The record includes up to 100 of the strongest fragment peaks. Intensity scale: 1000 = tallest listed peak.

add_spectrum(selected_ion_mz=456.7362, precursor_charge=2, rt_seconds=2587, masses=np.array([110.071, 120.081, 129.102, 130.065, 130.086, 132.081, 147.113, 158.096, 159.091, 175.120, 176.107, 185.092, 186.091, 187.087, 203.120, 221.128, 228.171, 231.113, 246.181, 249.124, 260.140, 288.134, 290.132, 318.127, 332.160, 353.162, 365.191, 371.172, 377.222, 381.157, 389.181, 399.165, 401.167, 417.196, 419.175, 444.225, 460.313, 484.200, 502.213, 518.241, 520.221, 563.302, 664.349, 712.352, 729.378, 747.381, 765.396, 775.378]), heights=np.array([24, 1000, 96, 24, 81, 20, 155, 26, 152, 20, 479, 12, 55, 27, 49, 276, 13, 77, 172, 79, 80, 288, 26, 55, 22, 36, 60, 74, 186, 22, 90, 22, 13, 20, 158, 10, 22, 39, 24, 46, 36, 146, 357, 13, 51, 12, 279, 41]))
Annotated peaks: {"y1": 147.113, "y2": 246.181, "y3": 377.222, "y4": 563.302, "y5": 664.349, "y6": 765.396, "b2": 249.124, "y1-18": 129.102, "y1-17": 130.086, "y2-18": 228.171, "y6-18": 747.381, "b2-18": 231.113, "b3-18": 332.160, "b4-18": 518.241, "a2": 221.128, "internal-TW-28": 260.140, "internal-TW": 288.134, "internal-WM-28": 290.132, "internal-WM": 318.127, "internal-TTW-18": 371.172, "internal-TTW": 389.181, "internal-TWM-18": 401.167, "internal-WMV": 417.196, "internal-TWM": 419.175, "internal-TTWM": 520.221, "imm. F": 120.081, "imm. W": 159.091}
First choice: FTTWMVK (99%)
Modifications: none; Formula: C44H65N9O10S; Error: +0.4 ppm; Bonds covered: 6 of 6; From protein: Interleukin-6 receptor subunit alpha (IL6R, P08887); Position in protein: 265-271; Species: Homo sapiens; Observed mass: 911.458 Da

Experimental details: Organism: Homo sapiens. Which fragmentation method? HCD.